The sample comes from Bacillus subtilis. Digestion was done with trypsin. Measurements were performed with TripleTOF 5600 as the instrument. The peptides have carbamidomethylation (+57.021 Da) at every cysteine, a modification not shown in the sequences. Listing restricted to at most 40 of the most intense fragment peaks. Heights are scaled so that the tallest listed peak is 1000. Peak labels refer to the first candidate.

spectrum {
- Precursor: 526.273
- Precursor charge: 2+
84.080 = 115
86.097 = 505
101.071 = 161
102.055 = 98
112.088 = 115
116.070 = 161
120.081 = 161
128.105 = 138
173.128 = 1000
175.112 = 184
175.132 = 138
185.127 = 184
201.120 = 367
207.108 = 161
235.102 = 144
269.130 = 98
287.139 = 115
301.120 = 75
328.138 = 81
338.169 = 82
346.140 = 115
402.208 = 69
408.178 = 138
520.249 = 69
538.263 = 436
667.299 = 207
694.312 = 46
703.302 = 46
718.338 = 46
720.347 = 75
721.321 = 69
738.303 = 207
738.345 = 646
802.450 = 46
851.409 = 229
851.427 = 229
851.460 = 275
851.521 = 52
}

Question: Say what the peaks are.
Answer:
86.10 → imm. L/I
102.06 → imm. E
112.09 → imm. R-17
120.08 → imm. F
173.13 → a2
185.13 → internal IA
201.12 → b2
287.14 → y2-17
520.25 → y4-18
538.26 → y4
667.30 → y5
721.32 → y6-17
738.35 → y6
851.43 → y7

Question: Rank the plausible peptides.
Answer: TVIAESFER 99%